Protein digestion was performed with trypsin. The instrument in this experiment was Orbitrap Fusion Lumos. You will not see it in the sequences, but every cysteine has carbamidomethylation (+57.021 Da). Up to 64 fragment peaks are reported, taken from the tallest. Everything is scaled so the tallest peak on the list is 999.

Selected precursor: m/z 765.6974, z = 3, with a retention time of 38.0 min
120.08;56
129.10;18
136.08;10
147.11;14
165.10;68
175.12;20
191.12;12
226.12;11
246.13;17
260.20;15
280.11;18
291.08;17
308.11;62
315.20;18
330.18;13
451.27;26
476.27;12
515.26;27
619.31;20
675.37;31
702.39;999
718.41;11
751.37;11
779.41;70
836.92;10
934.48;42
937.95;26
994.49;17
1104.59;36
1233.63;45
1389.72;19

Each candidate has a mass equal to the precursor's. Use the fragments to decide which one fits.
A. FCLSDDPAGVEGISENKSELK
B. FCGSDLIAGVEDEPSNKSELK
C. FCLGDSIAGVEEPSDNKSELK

Candidate A. How many b and y ions match? 13 for A, 6 for B and 7 for C.

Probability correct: 99%
Fragment matches: {"120.08": "F immonium", "129.10": "y1-H2O", "147.11": "y1", "226.12": "PAG internal", "260.20": "y2", "280.11": "a2", "308.11": "b2", "476.27": "y4", "718.41": "y6", "779.41": "y15²⁺", "836.92": "y16²⁺", "934.48": "y8", "937.95": "y18²⁺", "994.49": "y19²⁺", "1104.59": "y10", "1233.63": "y11", "1389.72": "y13"}